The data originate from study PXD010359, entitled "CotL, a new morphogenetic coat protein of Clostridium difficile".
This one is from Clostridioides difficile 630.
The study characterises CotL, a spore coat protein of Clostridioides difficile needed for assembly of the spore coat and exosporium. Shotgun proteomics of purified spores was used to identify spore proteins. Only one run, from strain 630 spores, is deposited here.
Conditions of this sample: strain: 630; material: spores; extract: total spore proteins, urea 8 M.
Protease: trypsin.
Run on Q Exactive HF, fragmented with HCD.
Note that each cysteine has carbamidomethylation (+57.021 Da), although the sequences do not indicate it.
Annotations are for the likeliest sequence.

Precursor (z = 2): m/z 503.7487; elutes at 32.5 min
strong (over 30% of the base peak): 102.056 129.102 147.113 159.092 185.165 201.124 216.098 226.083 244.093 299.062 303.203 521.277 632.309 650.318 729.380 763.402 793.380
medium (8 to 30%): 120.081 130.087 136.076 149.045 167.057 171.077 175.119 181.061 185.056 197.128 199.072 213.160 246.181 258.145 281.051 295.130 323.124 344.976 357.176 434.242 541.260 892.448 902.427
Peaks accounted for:
y(1) +K: 147.113
y(2) +V: 246.181
y(3) +G: 303.203
y(4) +M: 434.242
y(5) +S: 521.277
y(6) +E: 650.318
y(7) +I: 763.402
y(8) +E: 892.448
b(2) +NE: 244.093
b(3) +I: 357.176
y(1)-H2O: 129.102
y(1)-NH3: 130.087
y(6)-H2O: 632.309
b(2)-H2O: 226.083
a(2): 216.098
immonium E: 102.056
Likeliest peptide: NEIESMGVK
Confidence in the match: high
Modified residues: none; Molecular formula: C41H71N11O16S; Monoisotopic mass: 1005.4801 Da; Mass error: +2.7 ppm; Matched intensity: 56%; Bonds covered: 8 of 8; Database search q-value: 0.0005; Observed mass: 1005.483 Da; Order taken from the database: none